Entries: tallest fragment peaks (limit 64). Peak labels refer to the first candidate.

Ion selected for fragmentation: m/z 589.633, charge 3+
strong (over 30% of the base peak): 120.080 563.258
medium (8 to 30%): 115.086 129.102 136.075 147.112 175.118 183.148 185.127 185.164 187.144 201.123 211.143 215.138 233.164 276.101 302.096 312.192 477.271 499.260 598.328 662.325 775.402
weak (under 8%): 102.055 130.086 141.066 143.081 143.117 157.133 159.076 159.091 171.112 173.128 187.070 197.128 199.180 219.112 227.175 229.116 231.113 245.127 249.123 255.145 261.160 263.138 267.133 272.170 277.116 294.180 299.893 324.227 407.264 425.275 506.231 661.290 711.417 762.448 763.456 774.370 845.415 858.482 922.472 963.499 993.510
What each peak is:
y1+ +R: 175.118
y2+ +P: 272.170
y4+ +SM[+15.9949]: 506.231
y5+ +G: 563.258
y6+ +V: 662.325
y7+ +L: 775.402
y8+ +F: 922.472
y9+ +A: 993.510
b2+ +AA: 143.081
b7+: 661.290
b8+ +I: 774.370
b9+ +A: 845.415
y2-NH3+: 255.145
y5-CH4SO+: 499.260
y6-CH4SO+: 598.328
y8-CH4SO+: 858.482
a2+: 115.086
E immonium: 102.055
F immonium: 120.080
Best hit: AAFEGANIAFLVGSM[+15.9949]PR
Estimated probability: 99%
Competing matches: none
Residues whose order the peaks leave open: F3-N7, S14-M15

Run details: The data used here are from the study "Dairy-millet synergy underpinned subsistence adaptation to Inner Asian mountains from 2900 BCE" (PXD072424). Palaeoproteomic analysis of archaeological human dental calculus from a long-used mountain cemetery, spanning about 3000 BCE to 1400 CE. It traces dairy consumption, including the milk species, over time alongside isotope evidence for millet consumption. Each run is calculus from one individual, with one individual injected twice. Sample details: organism: Homo sapiens; material: dental calculus; extract: EDTA demineralization, FASP tryptic digest. The protease here was trypsin. Instrument of acquisition: Q Exactive HF.